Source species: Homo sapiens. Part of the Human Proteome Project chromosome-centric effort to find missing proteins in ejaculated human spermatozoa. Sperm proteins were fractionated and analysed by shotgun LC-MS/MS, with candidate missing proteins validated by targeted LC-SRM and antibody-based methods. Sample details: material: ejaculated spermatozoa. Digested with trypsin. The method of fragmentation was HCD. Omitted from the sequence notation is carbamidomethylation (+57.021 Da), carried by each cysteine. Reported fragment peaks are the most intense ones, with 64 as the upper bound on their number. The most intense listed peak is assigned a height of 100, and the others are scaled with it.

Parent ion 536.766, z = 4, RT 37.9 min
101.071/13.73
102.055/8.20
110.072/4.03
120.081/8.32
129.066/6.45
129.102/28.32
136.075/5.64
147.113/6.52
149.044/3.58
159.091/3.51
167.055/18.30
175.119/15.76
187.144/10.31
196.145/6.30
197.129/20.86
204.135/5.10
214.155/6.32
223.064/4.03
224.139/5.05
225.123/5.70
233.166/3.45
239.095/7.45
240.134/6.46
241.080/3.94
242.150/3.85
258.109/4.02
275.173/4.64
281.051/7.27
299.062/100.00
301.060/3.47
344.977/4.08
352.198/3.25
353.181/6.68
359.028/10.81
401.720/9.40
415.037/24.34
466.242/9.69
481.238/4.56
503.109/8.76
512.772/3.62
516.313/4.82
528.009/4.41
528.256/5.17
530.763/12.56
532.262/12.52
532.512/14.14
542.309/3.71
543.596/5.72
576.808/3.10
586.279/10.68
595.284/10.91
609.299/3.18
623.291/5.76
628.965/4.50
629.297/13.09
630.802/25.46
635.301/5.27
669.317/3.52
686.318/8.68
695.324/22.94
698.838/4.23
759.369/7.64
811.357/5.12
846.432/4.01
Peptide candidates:
1) QLQEQKEAEEEGWLRDR, almost certain, 99%
Formula: C90H142N28O33 | Bonds covered: 9 of 16 | From protein: Dynein regulatory complex protein 10 (IQCD, Q96DY2) | Location: 114-130 | Protein's organism: Homo sapiens | Measured neutral mass: 2143.035 Da
Peak annotations:
y1: 175.12
y6(2+): 401.72
y7(2+): 466.24
y8(2+): 530.76
y9(2+): 595.28
y10(2+): 630.80
y11(2+): 695.32
y12(2+): 759.37
b2: 242.15
y4-NH3: 542.31
y9-H2O(2+): 586.28
y11-H2O(2+): 686.32
b2-H2O: 224.14
b2-NH3: 225.12
b3-H2O: 352.20
b3-NH3: 353.18
b4-H2O: 481.24
b5-H2O: 609.30
a1: 101.07
a2: 214.16
p-H2O(4+): 532.26
p-NH3(4+): 532.51
immonium E: 102.06
immonium W: 159.09